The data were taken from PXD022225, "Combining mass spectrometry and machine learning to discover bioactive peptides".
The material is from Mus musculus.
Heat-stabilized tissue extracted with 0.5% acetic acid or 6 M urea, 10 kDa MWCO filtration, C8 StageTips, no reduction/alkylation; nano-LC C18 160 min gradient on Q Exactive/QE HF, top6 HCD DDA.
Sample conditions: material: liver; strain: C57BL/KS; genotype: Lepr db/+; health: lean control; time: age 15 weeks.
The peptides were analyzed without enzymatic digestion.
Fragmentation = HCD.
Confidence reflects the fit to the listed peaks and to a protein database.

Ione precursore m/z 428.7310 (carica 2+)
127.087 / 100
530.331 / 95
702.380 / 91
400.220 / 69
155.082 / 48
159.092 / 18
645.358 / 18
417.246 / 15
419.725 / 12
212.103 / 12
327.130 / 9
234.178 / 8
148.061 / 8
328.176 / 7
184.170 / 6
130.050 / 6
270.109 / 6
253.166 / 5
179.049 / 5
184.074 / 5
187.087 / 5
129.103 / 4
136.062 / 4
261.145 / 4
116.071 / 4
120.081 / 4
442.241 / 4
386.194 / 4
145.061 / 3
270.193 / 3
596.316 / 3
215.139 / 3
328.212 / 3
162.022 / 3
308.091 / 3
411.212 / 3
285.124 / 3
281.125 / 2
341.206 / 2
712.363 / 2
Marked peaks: y1 +E at 148.061, y2 +L at 261.145, y3 +R at 417.246, y4 +I at 530.331, y5 +D at 645.358, y6 +G at 702.380, y7²⁺ +P at 400.220, b2 +GP at 155.082, b3 +G at 212.103, b4 +D at 327.130, b6 +IR at 596.316, y1-H2O at 130.050, a2 at 127.087, precursor-H2O²⁺ at 419.725, int(PGD) at 270.109, int(IR) at 270.193, int(GDIR) at 442.241
Best hit: GPGDIRLE - 99%
PTMs: none; Formula: C36H61N11O13; Matched intensity: 82%; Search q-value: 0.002; From protein: Sorbitol dehydrogenase (Sord, Q64442); Residues: 16-23; Organism: Mus musculus; Order not fixed by the main ion series: none